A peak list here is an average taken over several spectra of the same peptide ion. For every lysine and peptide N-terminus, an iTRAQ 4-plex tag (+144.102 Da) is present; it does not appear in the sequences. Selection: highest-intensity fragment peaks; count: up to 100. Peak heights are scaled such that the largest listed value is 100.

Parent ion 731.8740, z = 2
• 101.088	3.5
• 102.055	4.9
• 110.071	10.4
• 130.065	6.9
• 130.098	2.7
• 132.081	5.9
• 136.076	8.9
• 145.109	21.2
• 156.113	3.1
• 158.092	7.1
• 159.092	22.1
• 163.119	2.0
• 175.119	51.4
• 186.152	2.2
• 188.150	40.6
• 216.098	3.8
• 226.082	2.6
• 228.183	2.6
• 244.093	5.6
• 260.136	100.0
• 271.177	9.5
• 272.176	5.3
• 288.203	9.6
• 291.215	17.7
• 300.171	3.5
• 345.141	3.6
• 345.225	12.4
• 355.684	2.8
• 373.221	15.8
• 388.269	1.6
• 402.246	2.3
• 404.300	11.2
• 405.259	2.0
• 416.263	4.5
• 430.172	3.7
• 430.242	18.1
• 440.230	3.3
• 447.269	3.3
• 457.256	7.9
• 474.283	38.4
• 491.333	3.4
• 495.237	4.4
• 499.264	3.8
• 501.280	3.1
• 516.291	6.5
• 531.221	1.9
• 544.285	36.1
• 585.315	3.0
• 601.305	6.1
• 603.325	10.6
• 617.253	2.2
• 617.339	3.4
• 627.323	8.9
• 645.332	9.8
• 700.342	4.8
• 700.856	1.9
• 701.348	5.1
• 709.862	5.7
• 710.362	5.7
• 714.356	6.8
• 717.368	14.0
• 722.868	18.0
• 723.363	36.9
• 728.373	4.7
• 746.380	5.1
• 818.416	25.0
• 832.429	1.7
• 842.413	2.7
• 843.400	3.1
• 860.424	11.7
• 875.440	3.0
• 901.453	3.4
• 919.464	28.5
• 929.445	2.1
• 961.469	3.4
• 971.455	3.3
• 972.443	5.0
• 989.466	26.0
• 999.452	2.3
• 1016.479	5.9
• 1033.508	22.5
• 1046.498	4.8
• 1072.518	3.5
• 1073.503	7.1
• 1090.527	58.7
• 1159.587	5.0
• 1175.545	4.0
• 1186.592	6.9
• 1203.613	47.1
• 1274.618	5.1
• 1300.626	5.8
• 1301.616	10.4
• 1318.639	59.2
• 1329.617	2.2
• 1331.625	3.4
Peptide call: DLGNTTNEWIR (99%)
Mods: only the fixed ones
Bonds covered: 10 of 10
Order not shown by the fragments: none
Explained peaks:
* 175.12 = y(1)+
* 288.20 = y(2)+
* 474.28 = y(3)+
* 603.33 = y(4)+
* 717.37 = y(5)+
* 818.42 = y(6)+
* 919.46 = y(7)+
* 1033.51 = y(8)+
* 1090.53 = y(9)+
* 1203.61 = y(10)+
* 260.14 = b(1)+
* 373.22 = b(2)+
* 430.24 = b(3)+
* 544.29 = b(4)+
* 645.33 = b(5)+
* 746.38 = b(6)+
* 860.42 = b(7)+
* 989.47 = b(8)+
* 1175.55 = b(9)+
* 158.09 = y(1)-NH3+
* 271.18 = y(2)-NH3+
* 457.26 = y(3)-NH3+
* 585.32 = y(4)-H2O+
* 700.34 = y(5)-NH3+
* 901.45 = y(7)-H2O+
* 1016.48 = y(8)-NH3+
* 1072.52 = y(9)-H2O+
* 1073.50 = y(9)-NH3+
* 1186.59 = y(10)-NH3+
* 627.32 = b(5)-H2O+
* 728.37 = b(6)-H2O+
* 842.41 = b(7)-H2O+
* 843.40 = b(7)-NH3+
* 971.46 = b(8)-H2O+
* 972.44 = b(8)-NH3+
* 345.23 = a(2)+
* 402.25 = a(3)+
* 516.29 = a(4)+
* 617.34 = a(5)+
* 832.43 = a(7)+
* 961.47 = a(8)+
* 722.87 = prec-H2O++
* 723.36 = prec-NH3++
* 216.10 = int(NT)
* 226.08 = int(NE-H2O)
* 244.09 = int(NE)
* 272.18 = int(WI-CO)
* 300.17 = int(WI)
* 345.14 = int(TNE)
* 430.17 = int(NEW)
* 531.22 = int(TNEW)
* 102.06 = imm. E
* 159.09 = imm. W
* 145.11 = cleaved tag

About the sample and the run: Material from Plasmodium falciparum was analysed. MS2 fragmentation method: HCD.